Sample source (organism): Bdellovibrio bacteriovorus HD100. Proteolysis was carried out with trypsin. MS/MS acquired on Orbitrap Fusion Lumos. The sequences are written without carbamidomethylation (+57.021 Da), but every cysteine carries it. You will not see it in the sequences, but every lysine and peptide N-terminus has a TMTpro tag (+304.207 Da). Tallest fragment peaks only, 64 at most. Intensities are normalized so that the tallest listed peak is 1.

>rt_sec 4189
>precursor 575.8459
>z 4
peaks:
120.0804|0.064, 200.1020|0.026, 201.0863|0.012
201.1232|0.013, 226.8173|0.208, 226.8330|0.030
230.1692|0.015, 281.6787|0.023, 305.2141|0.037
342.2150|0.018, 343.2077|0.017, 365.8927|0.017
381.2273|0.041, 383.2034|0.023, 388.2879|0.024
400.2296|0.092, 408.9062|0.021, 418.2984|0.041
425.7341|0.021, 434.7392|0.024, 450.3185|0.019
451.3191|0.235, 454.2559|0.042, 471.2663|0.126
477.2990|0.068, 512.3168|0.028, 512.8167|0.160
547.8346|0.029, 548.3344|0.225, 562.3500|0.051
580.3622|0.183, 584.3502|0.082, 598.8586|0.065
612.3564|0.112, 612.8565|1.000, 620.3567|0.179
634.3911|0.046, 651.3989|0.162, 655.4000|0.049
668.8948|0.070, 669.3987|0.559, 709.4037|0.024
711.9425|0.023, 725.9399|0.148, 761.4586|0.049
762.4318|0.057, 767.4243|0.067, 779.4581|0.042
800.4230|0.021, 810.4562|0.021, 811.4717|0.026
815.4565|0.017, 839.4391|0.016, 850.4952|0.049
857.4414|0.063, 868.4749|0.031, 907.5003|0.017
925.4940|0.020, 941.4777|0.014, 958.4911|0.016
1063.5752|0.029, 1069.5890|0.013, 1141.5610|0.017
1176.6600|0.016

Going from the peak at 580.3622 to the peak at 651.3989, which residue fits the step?
gap=71.0367; residue=alanine (A); residue mass=71.0371

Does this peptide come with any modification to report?
None to report.

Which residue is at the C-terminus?
Lysine (K)

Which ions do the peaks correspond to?
451.3191 [y1] | 580.3622 [y2] | 651.3989 [y3] | 779.4581 [y4] | 850.4952 [y5] | 477.2990 [b3²⁺] | 512.8167 [b4²⁺] | 548.3344 [b5²⁺] | 612.8565 [b6²⁺] | 669.3987 [b7²⁺] | 725.9399 [b8²⁺] | 761.4586 [b9²⁺] | 562.3500 [y2-H2O] | 281.6787 [y2-H2O²⁺] | 762.4318 [y4-NH3] | 381.2273 [y4-H2O²⁺] | 200.1020 [internal AQ] | 201.0863 [internal AE] | 305.2141 [tag ion]

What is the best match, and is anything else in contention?
TDKAAEIIAQAEK 0.99
Probably co-isolated: LSDFTGTDLAGPAR/3 at m/z 575.64, with 343.2077 [y3] | 400.2296 [y4] | 471.2663 [y5] | 584.3502 [y6] | 620.3567 [b3] | 767.4243 [b4] | 800.4230 [y8] | 857.4414 [y9] | 868.4749 [b5] | 925.4940 [b6] | 958.4911 [y10] | 1141.5610 [b8]